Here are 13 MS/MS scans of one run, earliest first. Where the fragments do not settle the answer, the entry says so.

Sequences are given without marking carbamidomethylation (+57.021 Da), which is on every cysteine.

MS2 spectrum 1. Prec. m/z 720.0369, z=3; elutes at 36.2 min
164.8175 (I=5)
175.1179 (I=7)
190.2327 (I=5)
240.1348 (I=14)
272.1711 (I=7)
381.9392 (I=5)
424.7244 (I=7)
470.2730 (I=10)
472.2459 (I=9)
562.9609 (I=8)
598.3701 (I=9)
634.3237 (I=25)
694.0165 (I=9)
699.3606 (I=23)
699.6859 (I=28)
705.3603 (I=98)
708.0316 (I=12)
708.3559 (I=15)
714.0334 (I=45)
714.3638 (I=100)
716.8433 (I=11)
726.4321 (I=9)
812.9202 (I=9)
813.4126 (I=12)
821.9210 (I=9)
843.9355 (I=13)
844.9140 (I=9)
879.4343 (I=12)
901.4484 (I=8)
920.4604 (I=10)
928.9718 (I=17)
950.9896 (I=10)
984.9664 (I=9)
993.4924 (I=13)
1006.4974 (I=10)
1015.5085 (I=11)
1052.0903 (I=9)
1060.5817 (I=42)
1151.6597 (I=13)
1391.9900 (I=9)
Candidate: KEVDQQLQPAEKQKPTPR + a calcium ion in place of two protons (+37.947 Da) (site open)
Match probability: 0.90
Other candidates: none
From protein: Pyruvate dehydrogenase E1 component subunit alpha (C3747_2g671, O96865) | Location: 335-352 | Protein's organism: Trypanosoma cruzi | Neutral mass: 2157.089 Da
Peak annotations:
ion	m/z
y_1	175.12
b_2-H2O	240.13
y_2	272.17
y_4	470.27
b_4	472.25
y_5	598.37
y_16+++	634.32
prec-H2O+++	714.03
prec-NH3+++	714.36
b_12++	716.84
y_6	726.43
y_14++	843.94
b_14++	844.91
y_15++	901.45
y_16++	950.99
y_17-H2O++	1006.50
y_17++	1015.51

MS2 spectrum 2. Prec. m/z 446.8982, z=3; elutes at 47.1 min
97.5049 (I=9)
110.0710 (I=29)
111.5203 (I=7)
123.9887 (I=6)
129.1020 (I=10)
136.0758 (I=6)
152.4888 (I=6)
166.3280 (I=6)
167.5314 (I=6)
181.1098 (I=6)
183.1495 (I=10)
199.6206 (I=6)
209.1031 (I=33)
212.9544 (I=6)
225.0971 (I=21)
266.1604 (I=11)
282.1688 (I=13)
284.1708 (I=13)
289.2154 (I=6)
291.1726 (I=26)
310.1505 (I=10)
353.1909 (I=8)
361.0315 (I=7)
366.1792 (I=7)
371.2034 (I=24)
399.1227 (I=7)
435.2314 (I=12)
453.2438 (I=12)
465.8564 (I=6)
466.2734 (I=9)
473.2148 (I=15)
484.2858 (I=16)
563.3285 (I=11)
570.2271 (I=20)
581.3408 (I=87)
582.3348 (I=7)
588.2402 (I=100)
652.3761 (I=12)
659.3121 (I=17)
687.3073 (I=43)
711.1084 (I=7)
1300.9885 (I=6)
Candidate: HATYDVAPLSHK
Match probability: 0.99
Other candidates: none
Precursor mass error: -0.0 ppm | Neutral mass: 1337.673 Da | Cleavage: one end was not made by the enzyme
Peak annotations:
ion	m/z
imm(H)	110.07
y_1-H2O	129.10
imm(Y)	136.08
a_2	181.11
b_2	209.10
internal-SH	225.10
y_2-H2O	266.16
y_5-H2O++	282.17
y_2	284.17
y_5++	291.17
b_3	310.15
y_3-H2O	353.19
y_3	371.20
internal-PLSH	435.23
y_4-H2O	466.27
b_4	473.21
y_4	484.29
y_5-H2O	563.33
b_5-H2O	570.23
y_5	581.34
b_5	588.24
y_6	652.38
a_6	659.31
b_6	687.31

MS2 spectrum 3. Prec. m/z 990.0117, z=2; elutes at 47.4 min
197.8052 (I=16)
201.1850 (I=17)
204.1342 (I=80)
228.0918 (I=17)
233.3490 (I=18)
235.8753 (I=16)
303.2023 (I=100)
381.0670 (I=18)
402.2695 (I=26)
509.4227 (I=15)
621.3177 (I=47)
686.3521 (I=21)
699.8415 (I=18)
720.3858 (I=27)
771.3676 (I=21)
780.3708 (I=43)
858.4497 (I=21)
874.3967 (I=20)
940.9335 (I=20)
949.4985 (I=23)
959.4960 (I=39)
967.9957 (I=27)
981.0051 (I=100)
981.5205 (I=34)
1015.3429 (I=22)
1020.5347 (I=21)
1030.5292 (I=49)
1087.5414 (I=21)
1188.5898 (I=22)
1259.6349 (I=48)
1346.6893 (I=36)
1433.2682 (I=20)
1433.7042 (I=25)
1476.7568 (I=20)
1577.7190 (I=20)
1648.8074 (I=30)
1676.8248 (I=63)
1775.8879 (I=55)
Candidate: SGATRVNTATAGTASSGSVVGK
Match probability: 0.99
Other candidates: none
Precursor mass error: +0.5 ppm | From protein: Dihydrolipoamide acetyltransferase (ECC02_009508, A0A7J6XTZ5) | Location: 212-233 | Protein's organism: Trypanosoma cruzi | Neutral mass: 1978.009 Da | Cleavage: one end was not made by the enzyme
Peak annotations:
ion	m/z
y_2	204.13
y_3	303.20
y_4	402.27
b_14-H2O++	621.32
b_7	686.35
y_8	720.39
b_18-H2O++	780.37
b_9	858.45
y_11	949.50
b_10	959.50
prec-H2O++	981.01
y_12	1020.53
b_11	1030.53
b_12	1087.54
b_13	1188.59
b_14	1259.63
b_15	1346.69
b_16	1433.70
b_19	1676.82
b_20	1775.89

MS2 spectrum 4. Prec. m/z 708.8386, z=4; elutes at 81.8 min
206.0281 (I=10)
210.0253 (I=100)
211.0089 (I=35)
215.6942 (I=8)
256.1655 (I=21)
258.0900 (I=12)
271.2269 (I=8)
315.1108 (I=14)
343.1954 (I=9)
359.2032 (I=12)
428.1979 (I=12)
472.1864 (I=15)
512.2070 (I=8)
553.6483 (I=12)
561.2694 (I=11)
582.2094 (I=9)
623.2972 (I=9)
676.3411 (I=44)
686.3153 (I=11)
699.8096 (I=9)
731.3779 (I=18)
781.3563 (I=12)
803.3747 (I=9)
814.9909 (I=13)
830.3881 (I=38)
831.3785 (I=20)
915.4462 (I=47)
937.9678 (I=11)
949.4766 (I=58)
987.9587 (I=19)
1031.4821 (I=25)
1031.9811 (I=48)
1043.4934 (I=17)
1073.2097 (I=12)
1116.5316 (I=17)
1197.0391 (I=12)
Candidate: AALSPCGLSTGAALDEHHQPTATGESPR with an M+1 precursor
Match probability: 0.90
Other candidates: none
Neutral mass: 2831.325 Da (M+1 peak)
Peak annotations:
ion	m/z
b_3	256.17
internal-PCG	315.11
b_4	343.20
y_3	359.20
internal-PCGL	428.20
y_14++	781.36
y_24+++	830.39
y_9	915.45
y_19++	987.96
y_20++	1031.48
y_20++ isotope	1031.98
y_10	1043.49
y_22++	1116.53

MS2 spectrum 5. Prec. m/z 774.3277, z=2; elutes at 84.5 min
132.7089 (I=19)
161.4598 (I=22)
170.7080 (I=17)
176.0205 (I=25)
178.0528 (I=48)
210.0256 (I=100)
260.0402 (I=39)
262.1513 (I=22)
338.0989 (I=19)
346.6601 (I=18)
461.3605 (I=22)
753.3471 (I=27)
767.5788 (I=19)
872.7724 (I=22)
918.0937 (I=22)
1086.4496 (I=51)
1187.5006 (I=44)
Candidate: ATGMTSMDNYVN(+0.98)SR
Match probability: 0.60
Other candidates: ATGMTSMDN(+0.98)YVNSR, probability 0.25
The doubt is over which residue is modified.
Neutral mass: 1546.641 Da
Peak annotations (best match):
ion	m/z
y_2	262.15
y_6	753.35
y_9	1086.45
y_10	1187.50

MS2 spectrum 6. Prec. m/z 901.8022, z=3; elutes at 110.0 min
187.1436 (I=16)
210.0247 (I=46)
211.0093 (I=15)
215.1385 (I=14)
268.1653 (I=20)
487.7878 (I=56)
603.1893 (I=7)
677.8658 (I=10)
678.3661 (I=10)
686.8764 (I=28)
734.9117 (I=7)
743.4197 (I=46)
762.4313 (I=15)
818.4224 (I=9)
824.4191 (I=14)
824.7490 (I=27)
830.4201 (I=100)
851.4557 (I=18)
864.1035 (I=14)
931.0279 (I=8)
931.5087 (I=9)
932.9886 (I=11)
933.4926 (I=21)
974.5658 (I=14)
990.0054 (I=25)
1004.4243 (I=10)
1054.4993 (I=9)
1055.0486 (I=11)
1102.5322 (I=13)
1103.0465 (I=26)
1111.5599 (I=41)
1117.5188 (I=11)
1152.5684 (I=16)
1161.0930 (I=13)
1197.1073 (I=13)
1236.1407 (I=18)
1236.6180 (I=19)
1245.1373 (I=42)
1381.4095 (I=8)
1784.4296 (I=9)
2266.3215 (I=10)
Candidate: LTPAVNENYTDIPVSN(+0.98)MRATIARR
Match probability: 0.90
Other candidates: none
Precursor mass error: +1.4 ppm | Neutral mass: 2702.385 Da
Peak annotations:
ion	m/z
a_2	187.14
b_2	215.14
internal-PAV	268.17
y_8++	487.79
y_12-H2O++	677.87
y_12-NH3++	678.37
y_12++	686.88
y_13-NH3++	734.91
y_13++	743.42
y_22+++	830.42
y_15++	851.46
y_23+++	864.10
y_16++	932.99
y_16++ isotope	933.49
y_8	974.57
y_17++	990.01
y_19-NH3++	1103.05
y_19++	1111.56
y_20-NH3++	1152.57
y_20++	1161.09
y_22-H2O++	1236.14
y_22-NH3++	1236.62
y_22++	1245.14

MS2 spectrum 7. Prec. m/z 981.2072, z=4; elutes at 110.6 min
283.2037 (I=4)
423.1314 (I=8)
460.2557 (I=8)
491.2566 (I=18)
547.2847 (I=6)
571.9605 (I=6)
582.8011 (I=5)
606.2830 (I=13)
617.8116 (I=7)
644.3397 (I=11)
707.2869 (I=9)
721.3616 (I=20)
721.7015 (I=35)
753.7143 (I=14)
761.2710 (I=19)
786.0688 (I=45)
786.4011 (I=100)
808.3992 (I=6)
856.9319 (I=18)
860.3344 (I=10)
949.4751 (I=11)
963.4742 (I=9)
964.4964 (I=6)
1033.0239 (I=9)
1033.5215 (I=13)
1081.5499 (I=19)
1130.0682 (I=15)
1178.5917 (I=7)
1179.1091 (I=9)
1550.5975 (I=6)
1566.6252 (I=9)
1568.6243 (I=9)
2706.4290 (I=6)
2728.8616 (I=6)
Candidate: CDFVGQPGFNDDDVPPPPAPSPPPSAASAAASAKN(+0.98)SGATR
Match probability: 0.90
Other candidates: none
Precursor mass error: +2.2 ppm | Neutral mass: 3920.800 Da
Peak annotations:
ion	m/z
b_3	423.13
internal-PPPPA	460.26
y_5	491.26
internal-PPPAPS	547.28
y_6	606.28
b_6	707.29
y_24+++	721.36
y_24+++ isotope	721.70
y_25+++	753.71
y_26+++	786.07
y_26+++ isotope	786.40
y_18++	808.40
y_19++	856.93
y_10	963.47
y_23++	1033.02
y_23++ isotope	1033.52
y_24++	1081.55
y_25++	1130.07
y_26++	1178.59
b_14	1566.63

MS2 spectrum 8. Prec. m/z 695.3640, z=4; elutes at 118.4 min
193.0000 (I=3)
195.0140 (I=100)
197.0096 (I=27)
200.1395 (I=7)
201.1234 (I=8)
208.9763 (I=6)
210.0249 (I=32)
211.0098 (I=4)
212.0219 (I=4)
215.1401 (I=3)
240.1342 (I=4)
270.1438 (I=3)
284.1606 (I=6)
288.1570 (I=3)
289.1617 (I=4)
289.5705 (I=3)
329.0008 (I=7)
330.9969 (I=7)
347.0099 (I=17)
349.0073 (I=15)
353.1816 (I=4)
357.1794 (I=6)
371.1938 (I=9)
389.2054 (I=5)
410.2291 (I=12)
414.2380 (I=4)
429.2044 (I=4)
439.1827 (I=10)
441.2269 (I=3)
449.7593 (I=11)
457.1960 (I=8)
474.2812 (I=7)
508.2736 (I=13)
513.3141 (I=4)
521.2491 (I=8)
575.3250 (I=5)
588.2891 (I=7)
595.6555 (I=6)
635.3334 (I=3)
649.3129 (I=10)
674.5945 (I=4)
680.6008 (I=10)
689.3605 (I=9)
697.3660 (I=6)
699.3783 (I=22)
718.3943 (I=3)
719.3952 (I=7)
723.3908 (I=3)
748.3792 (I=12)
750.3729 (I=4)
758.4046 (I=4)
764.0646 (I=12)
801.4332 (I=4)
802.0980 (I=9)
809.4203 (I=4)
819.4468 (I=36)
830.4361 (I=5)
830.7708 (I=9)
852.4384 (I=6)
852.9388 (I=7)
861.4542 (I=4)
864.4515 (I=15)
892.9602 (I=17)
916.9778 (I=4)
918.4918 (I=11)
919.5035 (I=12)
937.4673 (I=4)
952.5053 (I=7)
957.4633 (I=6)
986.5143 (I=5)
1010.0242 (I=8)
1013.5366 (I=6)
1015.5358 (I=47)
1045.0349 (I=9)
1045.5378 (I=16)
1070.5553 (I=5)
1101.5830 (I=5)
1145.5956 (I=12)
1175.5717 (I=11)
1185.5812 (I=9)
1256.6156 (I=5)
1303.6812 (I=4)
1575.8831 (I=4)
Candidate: SVTSLSIADAKSAIEKCPGLVQTNMR with an M+2 precursor
Match probability: 0.90
Other candidates: none
Neutral mass: 2777.427 Da (M+2 peak)
Peak annotations:
ion	m/z
b_3-H2O	270.14
b_3	288.16
b_4-H2O	357.18
internal-IADA	371.19
internal-TSLS	389.21
y_9++	508.27
y_4	521.25
y_10++	588.29
y_5	649.31
y_6	748.38
b_16++	801.43
y_23+++	830.44
y_23+++ isotope	830.77
y_15++	852.44
y_15++ isotope	852.94
y_7	861.45
y_8	918.49
y_8 isotope	919.50
y_9	1015.54
y_19++	1045.03
y_19++ isotope	1045.54
y_20++	1101.58
y_10	1175.57
y_11	1303.68

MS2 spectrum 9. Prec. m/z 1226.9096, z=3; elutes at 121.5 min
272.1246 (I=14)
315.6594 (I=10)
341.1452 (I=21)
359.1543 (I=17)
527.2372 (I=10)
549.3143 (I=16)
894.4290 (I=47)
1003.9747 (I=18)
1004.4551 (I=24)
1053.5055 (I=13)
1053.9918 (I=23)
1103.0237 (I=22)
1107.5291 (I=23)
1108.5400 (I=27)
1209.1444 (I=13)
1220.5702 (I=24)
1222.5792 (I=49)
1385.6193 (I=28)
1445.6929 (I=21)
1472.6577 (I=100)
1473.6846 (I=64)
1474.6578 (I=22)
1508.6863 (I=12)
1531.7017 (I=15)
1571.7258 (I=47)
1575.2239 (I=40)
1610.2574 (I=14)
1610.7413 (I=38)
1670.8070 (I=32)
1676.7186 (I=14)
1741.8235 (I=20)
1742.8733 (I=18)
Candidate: VGDSVASGDTWCKVETDKAVVSYDNVSEEGFVAR with an M+2 precursor
Match probability: 0.90
Other candidates: none
Neutral mass: 3677.707 Da (M+2 peak)
Peak annotations:
ion	m/z
b_3	272.12
b_4-H2O	341.15
b_4	359.15
y_5	549.31
y_8	894.43
b_19++	1003.97
b_20++	1053.51
b_21++	1103.02
y_10	1107.53
y_10 isotope	1108.54
prec-NH3+++	1220.57
y_11	1222.58
y_12	1385.62
y_13	1472.66
y_14	1571.73
y_29++	1610.26
y_15	1670.81
y_16	1741.82

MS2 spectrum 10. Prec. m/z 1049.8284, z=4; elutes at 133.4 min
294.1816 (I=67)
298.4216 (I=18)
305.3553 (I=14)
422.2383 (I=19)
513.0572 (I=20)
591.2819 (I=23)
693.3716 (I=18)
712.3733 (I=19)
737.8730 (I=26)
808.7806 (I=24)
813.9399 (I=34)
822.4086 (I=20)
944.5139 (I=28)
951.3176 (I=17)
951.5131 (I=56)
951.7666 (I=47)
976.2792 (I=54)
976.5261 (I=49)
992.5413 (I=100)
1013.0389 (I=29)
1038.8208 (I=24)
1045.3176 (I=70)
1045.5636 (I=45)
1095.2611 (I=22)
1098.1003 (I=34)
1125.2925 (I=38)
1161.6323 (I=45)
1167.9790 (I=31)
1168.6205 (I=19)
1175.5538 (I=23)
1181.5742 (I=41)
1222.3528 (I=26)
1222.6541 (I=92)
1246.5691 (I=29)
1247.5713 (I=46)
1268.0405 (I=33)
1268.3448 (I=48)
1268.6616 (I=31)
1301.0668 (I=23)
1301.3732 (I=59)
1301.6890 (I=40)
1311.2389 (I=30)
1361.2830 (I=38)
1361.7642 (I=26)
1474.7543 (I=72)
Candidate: RLNQAEAEGIFLAGRPFIPLQTVVVPQGRVDEYHVFK with an M+2 precursor
Match probability: 0.90
Other candidates: none
From protein: Putative 50S ribosomal protein L16 (C3747_101g14, A0A2V2X0U1) | Location: 130-166 | Protein's organism: Trypanosoma cruzi | Neutral mass: 4195.284 Da (M+2 peak)
Peak annotations:
ion	m/z
y_2	294.18
y_5	693.37
b_6	712.37
y_12++	737.87
b_15++	813.94
y_6	822.41
y_25+++	951.51
b_18++	992.54
b_21++	1161.63
b_32+++	1167.98
b_24++	1311.24
y_12	1474.75

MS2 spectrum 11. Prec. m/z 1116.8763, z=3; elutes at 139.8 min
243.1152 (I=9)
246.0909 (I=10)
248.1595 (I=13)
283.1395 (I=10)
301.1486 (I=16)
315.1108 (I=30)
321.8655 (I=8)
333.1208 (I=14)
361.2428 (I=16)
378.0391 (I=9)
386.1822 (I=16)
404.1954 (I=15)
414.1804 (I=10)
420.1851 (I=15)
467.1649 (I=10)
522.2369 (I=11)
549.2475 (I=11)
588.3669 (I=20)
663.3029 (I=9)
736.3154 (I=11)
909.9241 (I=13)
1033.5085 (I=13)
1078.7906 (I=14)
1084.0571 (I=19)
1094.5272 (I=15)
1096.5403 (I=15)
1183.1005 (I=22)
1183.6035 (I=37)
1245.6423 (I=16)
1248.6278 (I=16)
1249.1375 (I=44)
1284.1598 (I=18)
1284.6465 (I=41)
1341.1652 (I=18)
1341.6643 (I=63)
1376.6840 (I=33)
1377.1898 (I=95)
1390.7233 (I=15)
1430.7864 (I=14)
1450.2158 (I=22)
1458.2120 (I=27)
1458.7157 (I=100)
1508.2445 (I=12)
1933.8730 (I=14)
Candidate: MGGSVYAN(+0.98)AMAQFAICRQPWNEYINLLTK with an M+1 precursor
Match probability: 0.40
Other candidates: MGGSVYANAMAQFAICRQPWNEYINLLTK with an M+2 precursor, probability 0.20; MGGSVYANAMAQFAICRQ(+0.98)PWNEYINLLTK with an M+1 precursor, probability 0.15; MGGSVYANAMAQFAICRQPWN(+0.98)EYINLLTK with an M+1 precursor, probability 0.10
Either deamidation, or the instrument picked a heavier isotope.
Neutral mass: 3347.607 Da (M+1 peak)
Peak annotations (best match):
ion	m/z
b_3	246.09
y_2	248.16
internal-GGSV	301.15
b_4-H2O	315.11
b_4	333.12
y_3	361.24
b_5-H2O	414.18
y_5	588.37
y_19++	1183.10
y_19++ isotope	1183.60
y_20++	1248.63
y_20++ isotope	1249.14
y_21++	1284.16
y_22++	1341.66
y_23++	1377.19
y_11	1390.72
y_24-NH3++	1450.22
y_24++	1458.72
y_25++	1508.24

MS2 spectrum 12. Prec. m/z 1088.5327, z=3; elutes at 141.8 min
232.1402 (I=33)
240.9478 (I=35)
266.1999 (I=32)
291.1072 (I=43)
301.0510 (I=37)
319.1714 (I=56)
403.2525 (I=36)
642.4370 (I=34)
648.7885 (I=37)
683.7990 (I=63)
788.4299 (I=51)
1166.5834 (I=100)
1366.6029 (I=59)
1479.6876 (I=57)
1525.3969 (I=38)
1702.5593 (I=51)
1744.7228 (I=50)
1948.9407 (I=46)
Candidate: ELMSRGDTEFEALVEFIQGASYDQLISGR with an M+2 precursor
Match probability: 0.45
Other candidates: ELM(+15.99)ARGDTEFEALVEFIQGASYDQLISGR with an M+2 precursor, probability 0.15
Different peptides fit this precursor.
Neutral mass: 3262.576 Da (M+2 peak)
Peak annotations (best match):
ion	m/z
y_2	232.14
y_3	319.17
b_12++	683.80
y_7	788.43
y_11	1166.58
b_12	1366.60
b_13	1479.69

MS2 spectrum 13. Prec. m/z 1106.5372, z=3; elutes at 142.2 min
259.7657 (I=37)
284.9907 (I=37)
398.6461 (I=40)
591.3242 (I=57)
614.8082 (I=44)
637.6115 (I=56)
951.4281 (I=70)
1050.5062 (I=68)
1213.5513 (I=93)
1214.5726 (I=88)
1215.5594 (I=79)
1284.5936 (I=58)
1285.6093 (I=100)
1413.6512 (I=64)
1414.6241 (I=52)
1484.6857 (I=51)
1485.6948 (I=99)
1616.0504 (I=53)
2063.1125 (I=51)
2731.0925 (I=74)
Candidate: GMQAFPLRDGAETIETIAEAYVNMDLATMR with an M+3 precursor
Match probability: 0.90
Other candidates: none
From protein: Ribosomal protein L7/L12 (ECC02_006777, A0A7J6Y0L3) | Location: 33-62 | Protein's organism: Trypanosoma cruzi | Neutral mass: 3316.590 Da (M+3 peak)
Peak annotations:
ion	m/z
y_5	591.32
y_8	951.43
y_9	1050.51
y_10	1213.55
y_11	1284.59
y_23++	1285.61
y_12	1413.65
y_13	1484.69
y_13 isotope	1485.69

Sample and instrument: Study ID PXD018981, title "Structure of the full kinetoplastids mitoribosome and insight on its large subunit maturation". Species in the dataset: Leishmania tarentolae and Trypanosoma cruzi cruzi. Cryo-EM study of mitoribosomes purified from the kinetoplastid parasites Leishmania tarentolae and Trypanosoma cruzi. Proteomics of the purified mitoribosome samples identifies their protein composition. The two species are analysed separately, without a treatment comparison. Proteolysis was carried out with trypsin. Source instrument: Q Exactive.